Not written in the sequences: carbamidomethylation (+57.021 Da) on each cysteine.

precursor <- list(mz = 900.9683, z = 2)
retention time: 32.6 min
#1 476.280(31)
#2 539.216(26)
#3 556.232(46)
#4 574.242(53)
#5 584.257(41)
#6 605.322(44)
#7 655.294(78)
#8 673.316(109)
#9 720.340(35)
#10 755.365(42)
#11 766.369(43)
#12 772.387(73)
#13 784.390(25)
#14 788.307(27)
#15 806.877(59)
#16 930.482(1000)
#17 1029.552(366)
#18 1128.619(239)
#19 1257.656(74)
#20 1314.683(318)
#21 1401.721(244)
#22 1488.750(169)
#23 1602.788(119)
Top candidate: VVNSSGEVVPLDEESIK [confident]
Modified residues: none
Elemental formula: C77H129N19O30
Theoretical neutral mass: 1799.9153 Da
Precursor mass error: +3.8 ppm
Matched intensity: 89%
Cleavages seen: 11 of 16
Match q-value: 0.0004
Observed mass: 1799.922 Da
Order taken from the database: P10-L11, E14-K17
Peak annotations: 930.482 y_8 | 1029.552 y_9 | 1314.683 y_12 | 1401.721 y_13 | 1128.619 y_10 | 1488.750 y_14 | 1602.788 y_15 | 673.316 b_7 | 1257.656 y_11 | 772.387 b_8 | 605.322 y_5 | 755.365 b_8-NH3 | 584.257 internal-PLDEE | 720.340 y_6 | 476.280 y_4

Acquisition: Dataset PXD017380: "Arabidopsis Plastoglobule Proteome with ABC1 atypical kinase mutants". Organism(s): Arabidopsis thaliana. Recorded for this sample: strain: Col-0; time: 2.5 weeks growth; medium: soil, 16 hour photoperiod. Digestion enzyme: trypsin. The mass spectrometer used for acquisition was Q Exactive.